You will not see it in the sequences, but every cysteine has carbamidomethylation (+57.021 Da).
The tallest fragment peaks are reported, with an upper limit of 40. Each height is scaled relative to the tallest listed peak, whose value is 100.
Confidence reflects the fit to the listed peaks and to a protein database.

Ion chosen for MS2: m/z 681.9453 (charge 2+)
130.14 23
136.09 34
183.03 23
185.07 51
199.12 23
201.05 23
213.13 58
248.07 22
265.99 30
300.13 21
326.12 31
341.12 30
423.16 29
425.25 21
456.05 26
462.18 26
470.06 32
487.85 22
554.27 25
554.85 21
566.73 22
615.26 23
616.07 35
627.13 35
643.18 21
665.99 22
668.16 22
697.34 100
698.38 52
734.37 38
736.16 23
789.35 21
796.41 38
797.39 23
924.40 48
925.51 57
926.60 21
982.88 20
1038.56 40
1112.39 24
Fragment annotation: 697.34 y6, 796.41 y7, 924.40 y8, 213.13 b2, 326.12 b3, 185.07 a2, 698.38 y6 isotope, 797.39 y7 isotope
Likeliest peptide: LVLLQVPLALQR - 0.90
Modifications: none
Molecular formula: C64H115N17O15
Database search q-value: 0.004
From protein: tRNA(Ile)-lysidine synthase (tilS, Q10ZF9)
Residues: 279-290
Taxon: Trichodesmium erythraeum
Observed mass: 1361.876 Da
Residues whose order the peaks leave open: L1-V2, P7-R12

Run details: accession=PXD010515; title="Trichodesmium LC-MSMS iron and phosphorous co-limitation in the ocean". The analysed material came from Trichodesmium erythraeum IMS101. The sample: strain: IMS101. Digestion protease: trypsin. MS instrument: Orbitrap Fusion. Fragment masses are of low resolution, good to about 0.5 m/z.